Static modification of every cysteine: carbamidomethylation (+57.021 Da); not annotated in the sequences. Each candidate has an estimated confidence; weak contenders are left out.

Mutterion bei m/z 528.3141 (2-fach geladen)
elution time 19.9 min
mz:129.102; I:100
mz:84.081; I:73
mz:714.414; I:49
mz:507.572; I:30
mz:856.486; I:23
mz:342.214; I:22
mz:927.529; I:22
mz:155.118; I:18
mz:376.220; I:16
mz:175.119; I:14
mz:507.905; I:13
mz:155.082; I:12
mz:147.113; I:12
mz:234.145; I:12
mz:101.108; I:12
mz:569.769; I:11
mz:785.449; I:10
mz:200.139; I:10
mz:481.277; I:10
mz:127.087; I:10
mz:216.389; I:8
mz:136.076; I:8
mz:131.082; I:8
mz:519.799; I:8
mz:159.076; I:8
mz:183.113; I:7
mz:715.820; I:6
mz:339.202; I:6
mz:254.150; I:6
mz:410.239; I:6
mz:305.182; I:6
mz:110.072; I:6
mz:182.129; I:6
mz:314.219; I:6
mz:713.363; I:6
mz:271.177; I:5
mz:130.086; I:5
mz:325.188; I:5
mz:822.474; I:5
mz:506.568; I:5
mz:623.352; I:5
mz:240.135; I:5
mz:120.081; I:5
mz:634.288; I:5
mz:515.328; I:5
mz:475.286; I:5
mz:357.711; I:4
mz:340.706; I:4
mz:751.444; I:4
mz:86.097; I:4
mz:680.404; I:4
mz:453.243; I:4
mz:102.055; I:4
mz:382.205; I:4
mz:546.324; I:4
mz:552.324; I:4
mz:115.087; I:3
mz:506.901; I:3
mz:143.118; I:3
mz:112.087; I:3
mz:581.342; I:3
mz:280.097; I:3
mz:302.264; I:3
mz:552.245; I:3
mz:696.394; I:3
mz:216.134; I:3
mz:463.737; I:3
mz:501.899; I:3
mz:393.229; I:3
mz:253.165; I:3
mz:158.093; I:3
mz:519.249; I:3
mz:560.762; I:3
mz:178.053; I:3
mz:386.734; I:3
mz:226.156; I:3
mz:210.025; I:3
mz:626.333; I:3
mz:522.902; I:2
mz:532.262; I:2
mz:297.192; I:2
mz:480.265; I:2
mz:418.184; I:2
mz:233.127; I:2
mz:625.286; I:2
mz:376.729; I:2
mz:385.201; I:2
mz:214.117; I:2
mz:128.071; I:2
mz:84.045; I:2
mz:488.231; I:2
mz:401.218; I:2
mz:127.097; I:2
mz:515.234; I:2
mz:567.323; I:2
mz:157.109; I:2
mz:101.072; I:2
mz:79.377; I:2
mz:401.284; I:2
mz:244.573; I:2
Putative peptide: KAAAPAAVAASK
Match confidence: very high, 99%
Other contenders: nothing close
Elemental formula: C46H82N14O14 | Calculated mass: 1054.6135 Da | Mass error: +0.1 ppm | Intensity explained: 62% | Backbone bonds with an ion: 10 of 11 | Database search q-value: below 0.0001 | Organism: Ectocarpus siliculosus | Observed mass: 1054.614 Da
Identified fragments:
84.081 Imm-K-NH3
101.108 a1
129.102 y1-H2O
130.086 y1-NH3
147.113 y1
182.129 b2-H2O
183.113 b2-NH3
200.139 b2
214.117 internal AAA
216.134 y2-H2O
234.145 y2
240.135 internal AAP
253.165 b3-H2O
254.150 b3-NH3
271.177 b3
305.182 y3
314.219 a4
325.188 b4-NH3
339.202 internal PAAV
340.706 b8^2
342.214 b4
357.711 y8^2
376.220 y4
393.229 y9^2
410.239 internal PAAVA
475.286 y5
481.277 internal PAAVAA
519.799 prec-NH3^2
546.324 y6
581.342 b7
680.404 b8
696.394 y8-H2O
714.414 y8
751.444 b9
785.449 y9
822.474 b10
856.486 y10
927.529 y11

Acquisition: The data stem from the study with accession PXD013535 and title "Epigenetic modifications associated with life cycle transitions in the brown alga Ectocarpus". Sample source (organism): Ectocarpus siliculosus. Conditions of this sample: strain: Ec32; material: histones from isolated nuclei; extract: acid-extracted histones, SDS-PAGE gel band, protease digest. The proteins were cleaved with trypsin. The fragmentation method was HCD, and the measurements were made on Q Exactive HF-X.